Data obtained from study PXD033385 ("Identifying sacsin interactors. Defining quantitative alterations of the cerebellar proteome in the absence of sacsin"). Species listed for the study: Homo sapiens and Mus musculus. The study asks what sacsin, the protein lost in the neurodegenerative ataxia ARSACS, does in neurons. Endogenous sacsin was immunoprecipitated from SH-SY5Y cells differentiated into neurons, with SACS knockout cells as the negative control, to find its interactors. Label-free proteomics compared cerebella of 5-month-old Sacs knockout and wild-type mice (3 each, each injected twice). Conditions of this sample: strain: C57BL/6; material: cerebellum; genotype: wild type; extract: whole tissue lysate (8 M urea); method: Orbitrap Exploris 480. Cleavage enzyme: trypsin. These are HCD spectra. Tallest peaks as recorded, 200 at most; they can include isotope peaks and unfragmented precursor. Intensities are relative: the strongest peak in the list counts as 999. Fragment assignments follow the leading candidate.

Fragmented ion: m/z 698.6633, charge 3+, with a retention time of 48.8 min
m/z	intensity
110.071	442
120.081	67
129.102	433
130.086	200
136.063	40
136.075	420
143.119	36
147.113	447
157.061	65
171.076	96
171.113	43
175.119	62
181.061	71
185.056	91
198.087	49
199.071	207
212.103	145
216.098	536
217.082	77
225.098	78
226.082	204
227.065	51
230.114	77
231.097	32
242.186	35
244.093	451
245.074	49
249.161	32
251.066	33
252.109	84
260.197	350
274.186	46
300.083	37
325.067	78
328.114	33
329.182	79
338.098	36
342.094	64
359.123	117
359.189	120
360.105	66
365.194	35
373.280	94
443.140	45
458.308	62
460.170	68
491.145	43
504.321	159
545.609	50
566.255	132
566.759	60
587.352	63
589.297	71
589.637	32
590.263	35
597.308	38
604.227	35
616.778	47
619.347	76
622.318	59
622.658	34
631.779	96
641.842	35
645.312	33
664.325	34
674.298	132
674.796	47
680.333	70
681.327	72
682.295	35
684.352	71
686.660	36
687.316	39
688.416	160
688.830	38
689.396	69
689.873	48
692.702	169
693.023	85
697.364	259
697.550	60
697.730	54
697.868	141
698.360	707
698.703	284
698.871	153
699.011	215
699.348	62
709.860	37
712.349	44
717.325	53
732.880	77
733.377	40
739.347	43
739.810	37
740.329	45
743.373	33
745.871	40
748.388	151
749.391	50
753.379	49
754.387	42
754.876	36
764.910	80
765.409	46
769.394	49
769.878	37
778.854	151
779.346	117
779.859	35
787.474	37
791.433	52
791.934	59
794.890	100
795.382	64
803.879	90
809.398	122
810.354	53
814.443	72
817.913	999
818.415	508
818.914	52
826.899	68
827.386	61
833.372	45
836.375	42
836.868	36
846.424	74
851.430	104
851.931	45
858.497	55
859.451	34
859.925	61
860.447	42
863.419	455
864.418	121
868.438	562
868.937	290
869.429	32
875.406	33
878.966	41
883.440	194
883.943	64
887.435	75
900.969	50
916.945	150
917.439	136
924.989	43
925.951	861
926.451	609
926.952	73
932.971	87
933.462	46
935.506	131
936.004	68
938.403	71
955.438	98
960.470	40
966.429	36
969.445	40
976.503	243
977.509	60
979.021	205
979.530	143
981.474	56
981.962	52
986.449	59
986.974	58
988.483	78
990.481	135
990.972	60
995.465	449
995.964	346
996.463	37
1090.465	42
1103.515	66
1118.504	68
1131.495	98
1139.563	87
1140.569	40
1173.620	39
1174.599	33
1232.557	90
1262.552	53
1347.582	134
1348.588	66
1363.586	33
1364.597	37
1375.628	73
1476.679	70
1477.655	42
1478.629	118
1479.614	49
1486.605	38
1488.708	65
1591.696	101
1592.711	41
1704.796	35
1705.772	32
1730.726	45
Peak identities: 147.113 (y1 +K) | 260.197 (y2 +L) | 373.280 (y3 +L) | 504.321 (y4 +M) | 619.347 (y5 +D) | 748.388 (y6 +E) | 863.419 (y7 +D) | 976.503 (y8 +L) | 1139.563 (y9 +Y) | 769.394 (y12++ +NRQ) | 817.913 (y13++ +P) | 868.438 (y14++ +T) | 925.951 (y15++ +D) | 990.481 (y16++ +E) | 244.093 (b2 +NE) | 359.123 (b3 +D) | 460.170 (b4 +T) | 955.438 (b8) | 1118.504 (b9 +Y) | 129.102 (y1-H2O) | 130.086 (y1-NH3) | 242.186 (y2-H2O) | 809.398 (y13-NH3++) | 859.925 (y14-NH3++) | 916.945 (y15-H2O++) | 981.474 (y16-H2O++) | 981.962 (y16-NH3++) | 226.082 (b2-H2O) | 227.065 (b2-NH3) | 342.094 (b3-NH3) | 443.140 (b4-NH3) | 938.403 (b8-NH3) | 216.098 (a2) | 199.071 (int. DT-H2O) | 212.103 (int. PN) | 217.082 (int. DT) | 245.074 (int. ED) | 360.105 (int. DED) | 491.145 (int. DEDM) | 136.075 (immonium Y) | 749.391 (y6 isotope) | 818.415 (y13++ isotope) | 818.914 (y13++ 2nd isotope) | 864.418 (y7 isotope) | 868.937 (y14++ isotope) | 917.439 (y15-H2O++ isotope) | 926.451 (y15++ isotope) | 926.952 (y15++ 2nd isotope) | 977.509 (y8 isotope) | 1140.569 (y9 isotope)
ID: NEDTPNRQYLDEDMLLK (confidence 99%)
PTMs: none; Formula: C88H140N24O33S; Calculated mass: 2092.9735 Da; Mass error: -2.6 ppm; Matched intensity: 47%; Cleavages seen: 14 of 16; Protein match: Secretogranin-2 (Scg2, Q03517); Organism: Mus musculus; Measured neutral mass: 2092.968 Da